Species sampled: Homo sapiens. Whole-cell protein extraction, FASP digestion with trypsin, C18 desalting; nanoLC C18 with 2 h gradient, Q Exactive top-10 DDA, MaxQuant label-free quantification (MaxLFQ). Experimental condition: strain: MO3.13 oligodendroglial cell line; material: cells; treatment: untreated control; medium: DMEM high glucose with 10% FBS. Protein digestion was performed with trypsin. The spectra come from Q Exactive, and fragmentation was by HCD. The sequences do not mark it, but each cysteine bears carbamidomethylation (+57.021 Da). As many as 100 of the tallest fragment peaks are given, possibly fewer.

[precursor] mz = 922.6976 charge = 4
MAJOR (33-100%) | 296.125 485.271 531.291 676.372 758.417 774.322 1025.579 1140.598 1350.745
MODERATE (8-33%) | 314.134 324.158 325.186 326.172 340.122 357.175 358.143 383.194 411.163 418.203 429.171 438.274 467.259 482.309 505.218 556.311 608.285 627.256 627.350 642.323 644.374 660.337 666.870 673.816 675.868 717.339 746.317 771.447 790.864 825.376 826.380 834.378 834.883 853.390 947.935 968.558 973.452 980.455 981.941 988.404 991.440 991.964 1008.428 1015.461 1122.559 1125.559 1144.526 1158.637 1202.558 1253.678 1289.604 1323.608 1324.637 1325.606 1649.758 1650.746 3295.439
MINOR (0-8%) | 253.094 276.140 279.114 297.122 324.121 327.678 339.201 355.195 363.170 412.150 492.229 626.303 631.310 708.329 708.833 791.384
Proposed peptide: MTEQHFPHPIQSFSPESMPEPLN[Deamidated]GPINILGEGR
Probability correct: 99%
Also possible: none found
Formula: C163H247N43O51S2 | Calculated monoisotopic mass: 3686.7498 Da | Error: +3.1 ppm | Bond coverage: 16 of 32 | From protein: Phosphoribosylformylglycinamidine synthase (PFAS, O15067) | Location: 149-181 | Precursor neutral mass: 3686.761 Da | Order taken from the database: M1-H5, P7-H8, P9-Q11, P15-E20, P25-I26, G30-R33
Peak labels: 418.203 = y4, 531.291 = y5, 644.374 = y6, 758.417 = y7, 968.558 = y9, 1025.579 = y10, 1140.598 = y11, 1253.678 = y12, 627.350 = y12 2+, 1350.745 = y13, 675.868 = y13 2+, 627.256 = b5, 314.134 = b5 2+, 774.322 = b6, 1008.428 = b8, 673.816 = b11 2+, 717.339 = b12 2+, 790.864 = b13 2+, 834.378 = b14 2+, 1015.461 = b27 3+, 666.870 = y13-H2O 2+, 708.329 = b12-H2O 2+, 708.833 = b12-NH3 2+, 1649.758 = b14-H2O, 1650.746 = b14-NH3, 825.376 = b14-H2O 2+, 981.941 = b17-H2O 2+, 1323.608 = b23-NH3 2+, 324.158 = internal PEP, 325.186 = internal PIN, 326.172 = internal PLN[Deamidated], 339.201 = internal PIQ, 357.175 = internal LGEG, 358.143 = internal MPE, 383.194 = internal PLN[Deamidated]G, 438.274 = internal PINI, 660.337 = internal PIQSFS, 676.372 = y13 2+ isotope, 834.883 = b14 2+ isotope